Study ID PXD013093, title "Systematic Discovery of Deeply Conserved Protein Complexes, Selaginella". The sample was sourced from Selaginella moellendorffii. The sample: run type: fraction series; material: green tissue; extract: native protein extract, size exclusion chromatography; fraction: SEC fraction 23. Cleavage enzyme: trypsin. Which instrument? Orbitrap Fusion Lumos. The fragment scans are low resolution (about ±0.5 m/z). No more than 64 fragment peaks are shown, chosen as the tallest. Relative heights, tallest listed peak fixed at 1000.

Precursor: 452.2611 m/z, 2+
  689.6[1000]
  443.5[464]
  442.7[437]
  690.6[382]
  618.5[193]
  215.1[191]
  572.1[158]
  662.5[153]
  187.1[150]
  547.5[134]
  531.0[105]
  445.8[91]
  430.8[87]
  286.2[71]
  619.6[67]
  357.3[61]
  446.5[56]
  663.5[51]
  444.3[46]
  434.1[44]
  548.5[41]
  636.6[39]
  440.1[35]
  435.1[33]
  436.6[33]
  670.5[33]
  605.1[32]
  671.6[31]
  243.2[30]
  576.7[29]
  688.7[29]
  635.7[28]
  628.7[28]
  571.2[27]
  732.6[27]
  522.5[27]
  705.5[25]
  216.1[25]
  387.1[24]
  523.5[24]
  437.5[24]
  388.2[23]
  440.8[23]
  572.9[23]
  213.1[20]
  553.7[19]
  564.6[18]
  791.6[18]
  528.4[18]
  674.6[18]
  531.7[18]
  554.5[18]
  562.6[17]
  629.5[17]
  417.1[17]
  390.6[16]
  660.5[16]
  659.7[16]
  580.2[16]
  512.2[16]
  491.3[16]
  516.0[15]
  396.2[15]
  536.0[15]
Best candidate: DVAATLVSK (secure)
Chemical formula: C39H70N10O14; Calculated monoisotopic mass: 902.5073 Da; Bond coverage: 4 of 8; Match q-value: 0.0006; Precursor neutral mass: 902.508 Da; Order taken from the database: D1-V2, T5-V7, S8-K9
Assignments: 187.1 a2; 215.1 b2; 286.2 b3; 357.3 b4; 443.5 parent-H2O²⁺; 547.5 y5; 548.5 y5 isotope; 618.5 y6; 619.6 y6 isotope; 670.5 b7; 689.6 y7; 690.6 y7 isotope